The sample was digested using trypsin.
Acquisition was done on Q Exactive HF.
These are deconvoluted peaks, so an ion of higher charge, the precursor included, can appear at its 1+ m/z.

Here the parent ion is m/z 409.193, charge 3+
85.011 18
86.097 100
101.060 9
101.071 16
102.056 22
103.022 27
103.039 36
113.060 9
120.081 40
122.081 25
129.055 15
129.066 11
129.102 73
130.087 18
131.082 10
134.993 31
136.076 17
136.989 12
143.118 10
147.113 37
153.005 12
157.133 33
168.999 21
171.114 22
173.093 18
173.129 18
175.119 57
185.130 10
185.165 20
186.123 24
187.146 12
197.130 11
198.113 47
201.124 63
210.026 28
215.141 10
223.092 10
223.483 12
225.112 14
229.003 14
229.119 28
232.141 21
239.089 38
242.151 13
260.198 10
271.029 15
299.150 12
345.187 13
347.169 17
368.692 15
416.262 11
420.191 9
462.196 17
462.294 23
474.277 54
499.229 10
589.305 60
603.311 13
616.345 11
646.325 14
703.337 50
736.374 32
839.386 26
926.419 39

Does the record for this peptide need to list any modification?
No reportable modification.

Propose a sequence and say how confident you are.
VEASCFDGNKR - 99%

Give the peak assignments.
- imm E, 102.056
- imm F, 120.081
- y1, 175.119
- a2, 201.124
- b2, 229.119
- y6^2+, 368.692
- y7^2+, 420.191
- y4, 474.277
- y9^2+, 499.229
- y5, 589.305
- y6, 736.374
- y7, 839.386
- y8, 926.419